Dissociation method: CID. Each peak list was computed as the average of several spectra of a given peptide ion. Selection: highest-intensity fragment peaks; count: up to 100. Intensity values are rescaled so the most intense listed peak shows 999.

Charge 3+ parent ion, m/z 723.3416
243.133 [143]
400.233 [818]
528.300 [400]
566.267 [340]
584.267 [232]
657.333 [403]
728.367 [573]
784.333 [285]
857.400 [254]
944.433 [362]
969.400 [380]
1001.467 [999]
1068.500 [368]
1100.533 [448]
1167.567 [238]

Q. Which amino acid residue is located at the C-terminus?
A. R, that is, arginine.

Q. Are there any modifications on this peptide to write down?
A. None to report.

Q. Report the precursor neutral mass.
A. The neutral mass is 2167.003 Da, from (m/z − 1.00728) × 3.

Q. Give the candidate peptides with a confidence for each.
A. EPLEDAEANVVGSEAEQPQR 0.99

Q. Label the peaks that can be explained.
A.
mz,ion
243.133,int LE
400.233,y3
528.300,y4
566.267,b5-H2O
584.267,b5
657.333,y5
728.367,y6
784.333,b7
857.400,y7
944.433,y8
969.400,b9
1001.467,y9
1068.500,b10
1100.533,y10
1167.567,b11

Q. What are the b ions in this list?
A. b5, b7, b9, b10 and b11.

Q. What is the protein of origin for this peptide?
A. Neurabin-1 (Ppp1r9a, O35867), residues 342 to 361.

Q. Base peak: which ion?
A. The peak at m/z 1001.467 is y9: the last 9 residues (GSEAEQPQR), charge 1+.